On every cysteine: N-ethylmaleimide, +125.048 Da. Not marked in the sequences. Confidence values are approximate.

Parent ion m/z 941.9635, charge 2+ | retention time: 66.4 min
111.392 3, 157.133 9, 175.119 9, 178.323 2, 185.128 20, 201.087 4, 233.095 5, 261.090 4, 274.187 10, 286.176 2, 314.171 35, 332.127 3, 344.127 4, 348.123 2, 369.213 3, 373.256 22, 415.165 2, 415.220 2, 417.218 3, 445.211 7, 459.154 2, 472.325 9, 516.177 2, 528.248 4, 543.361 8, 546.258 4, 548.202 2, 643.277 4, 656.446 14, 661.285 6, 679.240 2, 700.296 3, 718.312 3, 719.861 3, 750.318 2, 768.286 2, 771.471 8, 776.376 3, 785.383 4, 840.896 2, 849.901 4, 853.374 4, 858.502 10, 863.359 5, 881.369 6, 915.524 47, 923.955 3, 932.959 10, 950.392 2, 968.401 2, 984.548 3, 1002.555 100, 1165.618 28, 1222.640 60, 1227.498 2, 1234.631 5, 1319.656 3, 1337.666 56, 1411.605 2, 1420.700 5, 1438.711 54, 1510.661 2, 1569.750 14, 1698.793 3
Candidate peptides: {"LAEMTDGYSGSDLAVVVR": "99%"}
Molecular formula: C80H131N21O29S
Calculated monoisotopic mass: 1881.9142 Da
Matched intensity: 94%
Backbone bonds with an ion: 16 of 17
Order taken from the database: L1-A2
Fragment annotation: y10 (1002.555) | y12 (1222.640) | y13 (1337.666) | y14 (1438.711) | y9 (915.524) | b3 (314.171) | y11 (1165.618) | y3 (373.256) | b2 (185.128) | y15 (1569.750) | y6 (656.446) | y8 (858.502) | y2 (274.187) | precursor-H2O^2 (932.959) | y4 (472.325) | a2 (157.133) | y1 (175.119) | y5 (543.361) | y7 (771.471) | b4 (445.211) | b8 (881.369) | b6 (661.285) | y14-H2O (1420.700) | int(MT) (233.095) | b8-H2O (863.359) | b5-H2O (528.248) | b6-H2O (643.277) | a8 (853.374) | b5 (546.258) | int(AE) (201.087) | y16^2 (849.901) | y15^2 (785.383) | int(EM) (261.090) | int(AEM) (332.127) | y16 (1698.793) | y15-H2O^2 (776.376) | b7 (718.312) | y10-H2O (984.548) | a4 (417.218) | y13-H2O (1319.656) | y14^2 (719.861) | b7-H2O (700.296) | b9-H2O (950.392) | b9 (968.401) | int(MTD) (348.123) | y16-H2O^2 (840.896) | b15 (1510.661) | b14 (1411.605) | a3 (286.176)

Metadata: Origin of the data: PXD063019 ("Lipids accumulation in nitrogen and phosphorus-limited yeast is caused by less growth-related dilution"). Species in the dataset: Yarrowia lipolytica and Rhodotorula toruloides. Protease: trypsin. Note that fragmentation was by HCD.